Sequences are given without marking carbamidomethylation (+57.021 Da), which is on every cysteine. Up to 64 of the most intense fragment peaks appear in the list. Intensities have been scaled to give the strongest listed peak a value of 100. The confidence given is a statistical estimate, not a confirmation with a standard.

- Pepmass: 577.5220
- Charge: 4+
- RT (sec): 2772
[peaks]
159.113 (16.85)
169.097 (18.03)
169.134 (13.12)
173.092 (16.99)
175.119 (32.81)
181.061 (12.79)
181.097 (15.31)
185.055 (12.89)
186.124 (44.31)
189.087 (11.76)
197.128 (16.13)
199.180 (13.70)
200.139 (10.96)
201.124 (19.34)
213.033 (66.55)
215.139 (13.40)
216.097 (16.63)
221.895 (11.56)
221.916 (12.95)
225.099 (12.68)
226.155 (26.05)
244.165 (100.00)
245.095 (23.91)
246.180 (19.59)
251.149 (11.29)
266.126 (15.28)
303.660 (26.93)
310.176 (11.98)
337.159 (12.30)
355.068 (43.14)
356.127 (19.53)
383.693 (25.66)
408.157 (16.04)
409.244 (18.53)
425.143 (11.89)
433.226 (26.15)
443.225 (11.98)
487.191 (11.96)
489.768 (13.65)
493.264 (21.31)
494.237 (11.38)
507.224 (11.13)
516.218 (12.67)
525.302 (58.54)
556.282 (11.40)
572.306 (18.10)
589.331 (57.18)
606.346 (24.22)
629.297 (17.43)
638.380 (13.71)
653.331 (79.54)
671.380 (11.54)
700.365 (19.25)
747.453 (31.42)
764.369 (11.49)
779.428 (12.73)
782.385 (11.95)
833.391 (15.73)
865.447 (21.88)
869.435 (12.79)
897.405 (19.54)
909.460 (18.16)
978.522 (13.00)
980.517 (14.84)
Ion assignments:
m/z 246.18: y(2)
m/z 409.24: y(3)
m/z 556.28: y(4)
m/z 653.33: y(5)
m/z 782.39: y(6)
m/z 897.41: y(7)
m/z 493.26: b(4)
m/z 606.35: b(5)
m/z 383.69: b(6) 2+
m/z 865.45: b(7)
m/z 433.23: b(7) 2+
m/z 978.52: b(8)
m/z 489.77: b(8) 2+
m/z 589.33: y(5)-CH4SO
m/z 764.37: y(6)-H2O
m/z 337.16: internal QAH
m/z 408.16: internal PM[+15.9949]Y
m/z 507.22: internal PM[+15.9949]YV
Best match: RQAHLCVLASNCDEPM[+15.9949]YVK 0.99
Modified residues: oxidation on M16
Calculated mass: 2306.0606 Da
Share of listed intensity explained: 30%
Bond coverage: 11 of 18
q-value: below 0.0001
Neutral mass: 2306.059 Da
Order not fixed by the main ion series: R1-H4, A9-C12, V18-K19

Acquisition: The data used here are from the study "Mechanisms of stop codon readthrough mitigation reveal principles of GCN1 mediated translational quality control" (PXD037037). The study's record names Caenorhabditis elegans and Homo sapiens. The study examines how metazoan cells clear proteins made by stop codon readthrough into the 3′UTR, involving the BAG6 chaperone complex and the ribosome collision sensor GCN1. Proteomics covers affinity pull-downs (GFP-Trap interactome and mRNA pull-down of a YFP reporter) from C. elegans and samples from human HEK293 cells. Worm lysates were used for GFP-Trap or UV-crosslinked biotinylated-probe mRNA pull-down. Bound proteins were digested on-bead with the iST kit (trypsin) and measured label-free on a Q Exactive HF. Enzyme: trypsin. Peptides were fragmented with HCD and the spectra were recorded on Q Exactive HF.